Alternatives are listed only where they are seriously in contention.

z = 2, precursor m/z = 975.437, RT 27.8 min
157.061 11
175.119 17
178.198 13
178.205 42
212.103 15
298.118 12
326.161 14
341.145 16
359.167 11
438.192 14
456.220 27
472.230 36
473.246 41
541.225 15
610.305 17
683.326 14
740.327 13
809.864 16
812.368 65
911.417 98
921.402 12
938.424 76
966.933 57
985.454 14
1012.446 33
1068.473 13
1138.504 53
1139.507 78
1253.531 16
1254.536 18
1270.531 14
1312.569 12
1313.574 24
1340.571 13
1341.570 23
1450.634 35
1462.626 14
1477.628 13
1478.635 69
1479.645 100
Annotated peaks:
| m/z | ion |
|---|---|
| 175.119 | y1+ |
| 212.103 | internal PN |
| 298.118 | b2-H2O+ |
| 341.145 | internal PQD |
| 359.167 | y3-NH3+ |
| 456.220 | y4-NH3+ |
| 472.230 | b3+ |
| 473.246 | y4+ |
| 541.225 | internal PQDAE |
| 610.305 | y5+ |
| 812.368 | b6+ |
| 921.402 | y8-NH3+ |
| 938.424 | y8+ |
| 1012.446 | b8+ |
| 1138.504 | y10+ |
| 1253.531 | y11+ |
| 1254.536 | y11+ 13C |
| 1312.569 | a11+ |
| 1340.571 | b11+ |
| 1477.628 | b12+ |
| 1478.635 | y13+ |
| 1479.645 | y13+ 13C |
Possible identities:
#1 EWRPQDAEPC(+57.02)AHPNSR 90%
Formula: C81H120N28O27S | Bonds covered: 7 of 15 | Organism: Mus musculus | Residues the ladder does not order: E1-R3, P4-Q5, A7-E8, P9-A11, P13-S15

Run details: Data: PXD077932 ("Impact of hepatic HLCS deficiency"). The biological source of the sample is Mus musculus. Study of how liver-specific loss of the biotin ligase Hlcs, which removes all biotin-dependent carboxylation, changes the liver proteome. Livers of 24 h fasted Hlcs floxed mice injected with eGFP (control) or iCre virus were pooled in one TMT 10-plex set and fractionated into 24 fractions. Sample conditions: run type: fraction series; material: liver; genotype: Hlcs floxed; time: 24 h fasted; tmt mix: eGFP-injected control and iCre-injected Hlcs liver knockout; fraction: 11. The sample was digested using trypsin. Mass spectrometer Orbitrap Fusion Lumos, fragmentation HCD.